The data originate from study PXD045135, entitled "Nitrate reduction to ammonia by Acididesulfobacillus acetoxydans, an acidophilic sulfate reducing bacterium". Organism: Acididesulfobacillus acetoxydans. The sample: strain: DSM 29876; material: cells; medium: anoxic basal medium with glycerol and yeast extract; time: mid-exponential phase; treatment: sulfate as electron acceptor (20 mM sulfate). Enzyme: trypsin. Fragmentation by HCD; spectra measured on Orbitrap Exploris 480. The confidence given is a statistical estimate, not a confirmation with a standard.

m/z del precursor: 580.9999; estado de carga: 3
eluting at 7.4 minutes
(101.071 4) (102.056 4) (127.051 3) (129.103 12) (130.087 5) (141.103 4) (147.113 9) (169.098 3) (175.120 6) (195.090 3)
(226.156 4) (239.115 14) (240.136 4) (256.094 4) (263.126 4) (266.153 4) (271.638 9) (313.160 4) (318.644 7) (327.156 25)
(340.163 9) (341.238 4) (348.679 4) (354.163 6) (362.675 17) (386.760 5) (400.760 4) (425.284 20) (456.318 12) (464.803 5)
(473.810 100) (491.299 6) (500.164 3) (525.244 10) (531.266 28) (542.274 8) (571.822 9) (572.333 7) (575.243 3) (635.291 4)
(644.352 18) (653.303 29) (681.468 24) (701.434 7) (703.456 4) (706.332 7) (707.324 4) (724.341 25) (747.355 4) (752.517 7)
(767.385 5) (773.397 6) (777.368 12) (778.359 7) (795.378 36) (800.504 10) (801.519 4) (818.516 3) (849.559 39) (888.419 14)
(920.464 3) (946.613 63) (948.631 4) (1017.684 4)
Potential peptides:
  THTANQAAPPAPKPIVK - very high, 99%
Modified residues: none | Chemical formula: C78H129N23O22 | Backbone bonds with an ion: 10 of 16 | Source protein: Quinonprotein alcohol dehydrogenase-like superfamily (DEACI_2537, A0A8S0XXM2) | Order not fixed by the main ion series: T1-H2, A4-N5, P10-A11, P12-K13, P14-V16
Assignments:
- y9++, 473.810
- y9, 946.613
- y8, 849.559
- b8, 795.378
- b6, 653.303
- b6++, 327.156
- b7, 724.341
- y6, 681.468
- y8++, 425.284
- b7++, 362.675
- b2, 239.115
- b8-H2O, 777.368
- y1-H2O, 129.103
- y4, 456.318
- b5, 525.244
- y1, 147.113
- b3, 340.163
- b6-NH3++, 318.644
- b7-H2O, 706.332
- b7-NH3++, 354.163
- internal PPAPK, 491.299
- a8, 767.385
- y1-NH3, 130.087
- internal APP, 266.153
- internal PK, 226.156
- b5++, 263.126
- b6-H2O, 635.291
- internal AP-CO, 141.103
- y6++, 341.238
- Imm-Q, 101.071
- internal AAP, 240.136
- internal AP, 169.098
Likely interfering peptide: GSEDELGNQGR [z=2] - y1 175.120, y5 531.266, y6 644.352, y7 773.397, y8 888.419